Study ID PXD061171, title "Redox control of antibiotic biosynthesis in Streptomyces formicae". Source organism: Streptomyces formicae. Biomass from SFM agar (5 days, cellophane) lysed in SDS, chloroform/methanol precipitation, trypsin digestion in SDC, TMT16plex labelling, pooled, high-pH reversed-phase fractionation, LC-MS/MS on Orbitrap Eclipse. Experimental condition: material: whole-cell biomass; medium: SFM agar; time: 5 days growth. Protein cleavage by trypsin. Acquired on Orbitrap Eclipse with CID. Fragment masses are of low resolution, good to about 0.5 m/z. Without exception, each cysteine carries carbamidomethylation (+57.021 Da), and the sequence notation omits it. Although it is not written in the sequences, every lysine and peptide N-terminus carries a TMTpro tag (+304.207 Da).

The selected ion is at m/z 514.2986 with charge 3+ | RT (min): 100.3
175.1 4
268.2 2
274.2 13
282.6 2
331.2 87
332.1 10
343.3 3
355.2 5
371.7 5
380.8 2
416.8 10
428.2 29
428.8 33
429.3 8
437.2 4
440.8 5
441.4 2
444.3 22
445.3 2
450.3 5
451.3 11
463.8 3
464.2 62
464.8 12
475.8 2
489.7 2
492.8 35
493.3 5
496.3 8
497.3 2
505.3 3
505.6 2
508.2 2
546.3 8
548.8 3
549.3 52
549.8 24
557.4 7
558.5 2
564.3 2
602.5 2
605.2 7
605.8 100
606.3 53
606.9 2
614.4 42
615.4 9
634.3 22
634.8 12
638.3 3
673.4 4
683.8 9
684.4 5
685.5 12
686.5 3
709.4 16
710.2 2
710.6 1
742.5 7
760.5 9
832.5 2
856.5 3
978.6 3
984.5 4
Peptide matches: {"FDAAFAGLLGVR": "99%"}
Modifications: only the fixed ones
Molecular formula: C66[13C]7H114N16[15N]2O18
Calculated monoisotopic mass: 1539.8734 Da
Error: +0.4 ppm
Bonds covered: 9 of 11
Taxon: Streptomyces formicae
Neutral mass: 1539.874 Da
Matched peaks:
  175.1 y1
  274.2 y2
  331.2 y3
  343.3 y7 2+
  416.8 y8 2+
  428.8 b5 2+
  444.3 y4
  445.3 y4 isotope
  464.2 b6 2+
  492.8 b7 2+
  549.8 b8 2+
  557.4 y5
  558.5 y5 isotope
  605.8 b9 2+
  614.4 y6
  615.4 y6 isotope
  634.3 b10 2+
  638.3 b3
  683.8 b11 2+
  685.5 y7
  686.5 y7 isotope
  709.4 b4
  710.2 b4 isotope
  832.5 y8
  856.5 b5
  984.5 b7